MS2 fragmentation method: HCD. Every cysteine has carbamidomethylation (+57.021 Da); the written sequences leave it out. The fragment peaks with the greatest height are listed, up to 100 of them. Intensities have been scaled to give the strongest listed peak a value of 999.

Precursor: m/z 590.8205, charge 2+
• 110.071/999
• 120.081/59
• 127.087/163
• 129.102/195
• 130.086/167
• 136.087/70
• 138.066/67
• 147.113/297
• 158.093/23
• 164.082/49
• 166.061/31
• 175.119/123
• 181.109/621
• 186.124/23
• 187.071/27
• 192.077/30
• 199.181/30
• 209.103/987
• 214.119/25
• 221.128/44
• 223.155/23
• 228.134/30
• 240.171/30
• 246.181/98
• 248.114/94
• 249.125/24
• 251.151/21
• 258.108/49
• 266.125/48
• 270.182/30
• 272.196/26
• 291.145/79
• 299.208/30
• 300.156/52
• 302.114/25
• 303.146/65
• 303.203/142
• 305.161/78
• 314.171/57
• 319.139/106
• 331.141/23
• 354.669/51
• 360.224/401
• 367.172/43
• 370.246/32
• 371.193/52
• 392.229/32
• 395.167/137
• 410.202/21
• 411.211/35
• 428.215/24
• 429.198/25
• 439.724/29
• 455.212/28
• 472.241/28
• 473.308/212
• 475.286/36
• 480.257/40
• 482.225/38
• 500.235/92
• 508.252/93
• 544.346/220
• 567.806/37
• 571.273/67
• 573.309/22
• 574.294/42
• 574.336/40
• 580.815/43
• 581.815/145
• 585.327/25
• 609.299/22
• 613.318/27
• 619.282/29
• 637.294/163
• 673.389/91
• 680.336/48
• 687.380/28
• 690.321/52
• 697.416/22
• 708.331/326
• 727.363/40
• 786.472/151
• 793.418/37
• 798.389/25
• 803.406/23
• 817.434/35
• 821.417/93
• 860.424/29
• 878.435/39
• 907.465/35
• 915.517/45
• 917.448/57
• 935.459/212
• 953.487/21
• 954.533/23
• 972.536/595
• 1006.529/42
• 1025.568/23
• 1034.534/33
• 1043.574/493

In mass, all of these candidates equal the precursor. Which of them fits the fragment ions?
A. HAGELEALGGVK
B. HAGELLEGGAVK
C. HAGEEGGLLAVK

Candidate A. Matched b and y ion counts: 24 for A, 13 for B and 11 for C.

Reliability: 99%
Peak annotations: imm H at 110.071, y1-H2O at 129.102, y1-NH3 at 130.086, y1 at 147.113, a2 at 181.109, internal GE at 187.071, b2 at 209.103, internal GGV at 214.119, internal LGG at 228.134, y2 at 246.181, b3-H2O at 248.114, internal AGE at 258.108, b3 at 266.125, internal GEL at 300.156, y3 at 303.203, internal LEA at 314.171, b7(2+) at 354.669, y4 at 360.224, a4 at 367.172, internal AGEL at 371.193, b4 at 395.167, b8(2+) at 411.211, internal GELE at 429.198, b9(2+) at 439.724, y5 at 473.308, a5 at 480.257, b5 at 508.252, y6 at 544.346, precursor-H2O(2+) at 581.815, a6 at 609.299, b6-H2O at 619.282, b6 at 637.294, y7 at 673.389, a7 at 680.336, b7-H2O at 690.321, b7 at 708.331, y8 at 786.472, a8 at 793.418, b8-H2O at 803.406, b8 at 821.417, b9-H2O at 860.424, b9 at 878.435, a10 at 907.465, y9 at 915.517, b10-H2O at 917.448, b10 at 935.459, y10-H2O at 954.533, y10 at 972.536, a11 at 1006.529, y11-H2O at 1025.568, b11 at 1034.534, y11 at 1043.574